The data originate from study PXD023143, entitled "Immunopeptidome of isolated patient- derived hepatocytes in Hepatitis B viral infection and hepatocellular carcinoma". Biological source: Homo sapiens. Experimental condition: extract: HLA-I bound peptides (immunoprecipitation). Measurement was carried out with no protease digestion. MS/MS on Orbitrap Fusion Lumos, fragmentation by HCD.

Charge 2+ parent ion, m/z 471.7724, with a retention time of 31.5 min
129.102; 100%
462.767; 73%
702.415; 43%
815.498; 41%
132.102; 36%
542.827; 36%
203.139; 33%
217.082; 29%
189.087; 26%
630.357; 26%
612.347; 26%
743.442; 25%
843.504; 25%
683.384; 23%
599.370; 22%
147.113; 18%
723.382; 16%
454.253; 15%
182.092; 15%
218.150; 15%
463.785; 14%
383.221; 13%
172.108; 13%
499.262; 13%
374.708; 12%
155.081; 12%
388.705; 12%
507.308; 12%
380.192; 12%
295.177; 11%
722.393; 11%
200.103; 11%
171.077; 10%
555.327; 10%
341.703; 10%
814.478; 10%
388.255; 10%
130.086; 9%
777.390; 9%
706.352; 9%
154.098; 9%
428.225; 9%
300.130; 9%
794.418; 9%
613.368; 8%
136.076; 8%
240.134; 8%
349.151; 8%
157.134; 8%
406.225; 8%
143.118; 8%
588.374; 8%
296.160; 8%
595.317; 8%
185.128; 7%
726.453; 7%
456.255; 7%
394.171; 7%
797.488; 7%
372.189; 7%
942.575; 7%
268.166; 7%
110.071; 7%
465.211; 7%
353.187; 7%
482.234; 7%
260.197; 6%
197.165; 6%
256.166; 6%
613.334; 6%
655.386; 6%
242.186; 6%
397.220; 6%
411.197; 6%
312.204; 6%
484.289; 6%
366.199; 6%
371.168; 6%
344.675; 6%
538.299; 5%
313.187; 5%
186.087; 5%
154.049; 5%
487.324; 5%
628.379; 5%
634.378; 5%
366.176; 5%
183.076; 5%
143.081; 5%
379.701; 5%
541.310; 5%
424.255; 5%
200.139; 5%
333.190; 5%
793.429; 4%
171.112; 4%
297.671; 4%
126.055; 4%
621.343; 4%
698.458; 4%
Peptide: QAIKNGQAL, probability 99%
Chemical formula: C40H71N13O13 | Theoretical neutral mass: 941.5294 Da | Error: +0.9 ppm | Intensity explained: 34% | Cleavages seen: 7 of 8 | Protein: Microtubule-actin cross-linking factor 1, isoforms 6/7 (MACF1, O94854)
Ion assignments: 462.767 (parent-H2O++), 132.102 (y1+), 203.139 (y2+), 630.357 (y6+), 612.347 (b6+), 743.442 (y7+), 723.382 (b7-NH3+), 182.092 (b2-H2O+), 172.108 (a2+), 295.177 (b3-H2O+), 722.393 (b7-H2O+), 200.103 (b2+), 555.327 (b5+), 814.478 (y8+), 428.225 (internal KNGQ), 300.130 (internal NGQ), 794.418 (b8-NH3+), 406.225 (b8++), 296.160 (b3-NH3+), 595.317 (b6-NH3+), 185.128 (y2-H2O+), 613.334 (y6-NH3+), 397.220 (b8-H2O++), 371.168 (internal NGQA), 538.299 (b5-NH3+), 313.187 (b3+), 183.076 (b2-NH3+), 424.255 (b4-NH3+), 793.429 (b8-H2O+), 297.671 (b6-H2O++)
Further peaks fit a co-eluting peptide: KLNTVGIAK, 2+, precursor 472.30. Ions: 147.113 (y1+), 218.150 (y2+), 242.186 (b2+), 388.255 (y4+), 487.324 (y5+), 588.374 (y6+), 613.368 (b6+), 702.415 (y7+), 726.453 (b7+), 797.488 (b8+), 815.498 (y8+)